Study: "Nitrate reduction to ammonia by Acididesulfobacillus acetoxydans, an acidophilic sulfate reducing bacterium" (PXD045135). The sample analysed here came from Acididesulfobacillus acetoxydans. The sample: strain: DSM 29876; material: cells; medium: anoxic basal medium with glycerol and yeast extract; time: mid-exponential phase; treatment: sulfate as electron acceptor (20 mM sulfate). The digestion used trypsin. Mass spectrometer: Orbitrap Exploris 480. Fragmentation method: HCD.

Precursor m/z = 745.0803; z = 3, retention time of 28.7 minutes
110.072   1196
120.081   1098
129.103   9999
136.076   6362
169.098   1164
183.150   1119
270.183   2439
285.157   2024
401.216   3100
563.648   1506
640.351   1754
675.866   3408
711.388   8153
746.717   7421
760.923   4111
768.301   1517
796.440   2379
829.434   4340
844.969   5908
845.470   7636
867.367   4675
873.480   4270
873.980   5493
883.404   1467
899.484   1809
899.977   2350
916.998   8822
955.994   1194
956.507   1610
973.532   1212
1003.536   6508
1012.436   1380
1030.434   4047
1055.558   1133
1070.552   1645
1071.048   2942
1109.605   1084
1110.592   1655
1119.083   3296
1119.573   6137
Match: VKPVRPVGLFKEYFGDPER
Reliability: tentative
Neutral mass: 2232.219 Da
Assigned peaks:
401.216 → y3
883.404 → y7
1012.436 → y8
1003.536 → y17²⁺
916.998 → b16²⁺
270.183 → VGL internal
120.081 → F immonium
136.076 → Y immonium